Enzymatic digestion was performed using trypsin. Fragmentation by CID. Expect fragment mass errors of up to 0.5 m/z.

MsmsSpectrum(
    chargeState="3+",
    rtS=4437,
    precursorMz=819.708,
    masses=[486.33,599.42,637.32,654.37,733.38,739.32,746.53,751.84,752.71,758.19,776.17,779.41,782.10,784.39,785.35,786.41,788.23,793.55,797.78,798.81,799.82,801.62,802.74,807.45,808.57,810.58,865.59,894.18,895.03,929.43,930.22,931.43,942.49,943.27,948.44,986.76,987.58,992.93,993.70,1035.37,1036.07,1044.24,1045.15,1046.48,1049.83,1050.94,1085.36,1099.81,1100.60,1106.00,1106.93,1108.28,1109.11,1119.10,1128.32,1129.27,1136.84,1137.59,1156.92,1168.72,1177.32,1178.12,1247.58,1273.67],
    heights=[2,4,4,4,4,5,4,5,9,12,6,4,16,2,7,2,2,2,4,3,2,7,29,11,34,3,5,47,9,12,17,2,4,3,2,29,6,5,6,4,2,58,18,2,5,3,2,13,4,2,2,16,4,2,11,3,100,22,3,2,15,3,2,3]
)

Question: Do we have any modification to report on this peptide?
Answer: Negative.

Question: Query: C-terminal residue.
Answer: K, lysine.

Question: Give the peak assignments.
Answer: {"1136.84": "y21++", "1044.24": "y19++", "894.18": "y16++", "986.76": "y18++", "930.22": "b18++ or y8", "1108.28": "y20++", "782.10": "y22+++", "758.19": "y21+++", "929.43": "y17++", "865.59": "y15++", "599.42": "y5", "637.32": "y11++", "1273.67": "y11", "486.33": "b5", "1085.36": "b11"}

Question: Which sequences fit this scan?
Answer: NAGQDNAGVEEVDLDSMLSHLDK, probability 0.99

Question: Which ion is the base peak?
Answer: What appears at m/z 1136.84 is y21++, namely the last 21 residues (GQDNAGVEEVDLDSMLSHLDK), charge 2+.

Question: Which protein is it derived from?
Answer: Polymer-forming protein (SAMN02745229_03304, A0A1M6CB64, Butyrivibrio fibrisolvens), residues 29 to 51.

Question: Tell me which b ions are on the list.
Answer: b5 and b11.